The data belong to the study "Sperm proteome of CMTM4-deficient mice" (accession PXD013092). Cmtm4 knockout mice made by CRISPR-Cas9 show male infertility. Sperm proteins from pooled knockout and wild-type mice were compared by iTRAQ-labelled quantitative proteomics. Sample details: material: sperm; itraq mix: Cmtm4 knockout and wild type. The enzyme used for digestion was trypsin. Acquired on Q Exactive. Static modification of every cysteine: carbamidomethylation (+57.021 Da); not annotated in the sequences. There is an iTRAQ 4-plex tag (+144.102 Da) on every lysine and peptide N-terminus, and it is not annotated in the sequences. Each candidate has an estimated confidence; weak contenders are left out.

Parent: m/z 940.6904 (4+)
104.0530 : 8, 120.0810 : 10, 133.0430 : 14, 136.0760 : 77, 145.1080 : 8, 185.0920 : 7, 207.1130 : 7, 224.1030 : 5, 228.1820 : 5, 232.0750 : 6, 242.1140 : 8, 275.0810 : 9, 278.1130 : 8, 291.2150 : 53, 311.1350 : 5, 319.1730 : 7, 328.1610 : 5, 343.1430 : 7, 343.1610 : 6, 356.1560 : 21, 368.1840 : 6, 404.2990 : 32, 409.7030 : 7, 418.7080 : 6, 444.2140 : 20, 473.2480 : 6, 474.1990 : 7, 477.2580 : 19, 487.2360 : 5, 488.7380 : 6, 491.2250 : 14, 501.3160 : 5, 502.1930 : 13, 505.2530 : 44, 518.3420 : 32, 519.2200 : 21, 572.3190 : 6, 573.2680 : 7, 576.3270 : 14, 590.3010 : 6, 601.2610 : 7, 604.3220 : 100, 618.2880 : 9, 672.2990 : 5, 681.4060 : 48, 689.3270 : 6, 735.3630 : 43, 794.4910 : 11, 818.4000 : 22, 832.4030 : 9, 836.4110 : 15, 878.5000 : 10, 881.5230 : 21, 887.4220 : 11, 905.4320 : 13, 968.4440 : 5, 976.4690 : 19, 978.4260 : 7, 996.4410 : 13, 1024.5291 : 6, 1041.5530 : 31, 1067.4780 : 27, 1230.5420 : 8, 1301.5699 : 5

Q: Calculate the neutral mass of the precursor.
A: 3758.732 Da, which is the difference m/z − 1.00728 multiplied by 4.

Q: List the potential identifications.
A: SSWVMTCAYAPSGNYVACGGLDNICSIYNLK
Assignment confidence: 0.99
Alternatives: none in contention

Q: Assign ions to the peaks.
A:
  104.05 Imm-M
  133.04 Imm-C(cam)
  136.08 Imm-Y
  145.11 tag ion
  185.09 int(PS)
  224.10 int(PSG-H2O)
  232.08 int(CA)
  242.11 int(PSG)
  275.08 int(CGG)
  278.11 int(NY)
  291.22 y1
  319.17 b2
  343.16 int(LDN)
  356.16 int(PSGN)
  404.30 y2
  477.26 a3
  501.32 y3-NH3
  505.25 b3
  518.34 y3
  519.22 int(PSGNY)
  576.33 a4
  604.32 b4
  618.29 int(PSGNYV)
  681.41 y4
  735.36 b5
  794.49 y5
  818.40 b6-H2O
  836.41 b6
  881.52 y6
  968.44 a7
  978.43 b7-H2O
  996.44 b7
  1024.53 y7-NH3
  1041.55 y7
  1067.48 b8
  1230.54 b9
  1301.57 b10

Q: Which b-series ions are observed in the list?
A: b2, b3, b4, b5, b6, b7, b8, b9 and b10.

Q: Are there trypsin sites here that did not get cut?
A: No site was missed.

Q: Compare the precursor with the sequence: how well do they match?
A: We calculate m/z 940.6934, so the error is -3.2 ppm.

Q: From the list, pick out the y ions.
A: y1, y2, y3, y4, y5, y6 and y7.